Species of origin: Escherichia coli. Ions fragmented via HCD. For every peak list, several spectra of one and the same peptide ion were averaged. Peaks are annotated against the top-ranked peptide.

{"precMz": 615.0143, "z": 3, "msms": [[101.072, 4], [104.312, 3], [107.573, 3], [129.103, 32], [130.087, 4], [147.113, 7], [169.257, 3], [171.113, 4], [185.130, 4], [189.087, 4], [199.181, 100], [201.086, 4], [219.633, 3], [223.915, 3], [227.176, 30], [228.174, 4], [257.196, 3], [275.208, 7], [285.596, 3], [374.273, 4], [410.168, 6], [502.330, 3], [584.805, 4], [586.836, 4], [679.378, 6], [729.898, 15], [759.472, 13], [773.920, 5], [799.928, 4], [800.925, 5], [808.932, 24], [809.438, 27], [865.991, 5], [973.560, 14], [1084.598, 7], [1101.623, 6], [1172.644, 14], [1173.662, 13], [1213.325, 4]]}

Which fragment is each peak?
- 101.072: immonium Q
- 129.103: y1-H2O
- 130.087: y1-NH3
- 147.113: y1
- 185.130: internal IA
- 189.087: internal ST
- 199.181: a2
- 227.176: b2
- 228.174: internal VK
- 257.196: y2-H2O
- 275.208: y2
- 374.273: y3
- 502.330: y4
- 586.836: y10++
- 679.378: y12++
- 729.898: y13++
- 759.472: y6
- 799.928: y15-H2O++
- 808.932: y15++
- 809.438: y15++ isotope
- 973.560: y8
- 1101.623: y9
- 1172.644: y10
- 1173.662: y10 isotope

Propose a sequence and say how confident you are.
LIASTGQAQVDKEQVKK
P(correct): 99%

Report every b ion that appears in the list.
b2.

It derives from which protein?
PTS system trehalose-specific EIIBC component (treB, P36672), residues 79 to 95.